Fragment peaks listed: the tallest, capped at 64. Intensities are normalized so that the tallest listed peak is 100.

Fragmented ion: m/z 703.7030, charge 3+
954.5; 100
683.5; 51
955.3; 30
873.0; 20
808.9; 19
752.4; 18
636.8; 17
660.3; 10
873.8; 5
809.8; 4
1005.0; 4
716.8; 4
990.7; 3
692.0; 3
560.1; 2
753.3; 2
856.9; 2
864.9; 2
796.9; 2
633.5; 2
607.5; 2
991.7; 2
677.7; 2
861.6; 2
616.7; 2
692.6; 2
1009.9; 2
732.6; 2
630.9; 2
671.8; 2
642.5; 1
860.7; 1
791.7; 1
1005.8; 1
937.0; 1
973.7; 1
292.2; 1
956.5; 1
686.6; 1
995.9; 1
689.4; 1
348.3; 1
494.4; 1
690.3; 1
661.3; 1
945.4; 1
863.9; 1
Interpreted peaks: 990.7: y8 | 560.1: y9²⁺ | 660.3: y11²⁺ | 716.8: y12²⁺ | 752.4: y13²⁺ | 808.9: y14²⁺ | 954.5: y16²⁺ | 1005.0: y17²⁺
ID: TTYQIALSIKEEVEDLEK
Conf.: confident
Runners-up: none
PTMs: none
Calculated monoisotopic mass: 2108.0889 Da
Precursor error: -0.8 ppm
Cleavages seen: 8 of 17
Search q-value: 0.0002
Neutral mass: 2108.087 Da

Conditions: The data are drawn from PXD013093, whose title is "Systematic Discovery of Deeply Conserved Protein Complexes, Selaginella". The biological source of the sample is Selaginella moellendorffii. Sample conditions: run type: fraction series; material: green tissue; extract: native protein extract, size exclusion chromatography; fraction: SEC fraction 23. The digesting enzyme was trypsin. The experiment used Orbitrap Fusion Lumos as its mass spectrometer. Low-resolution MS/MS; allow 0.5 m/z on fragment masses.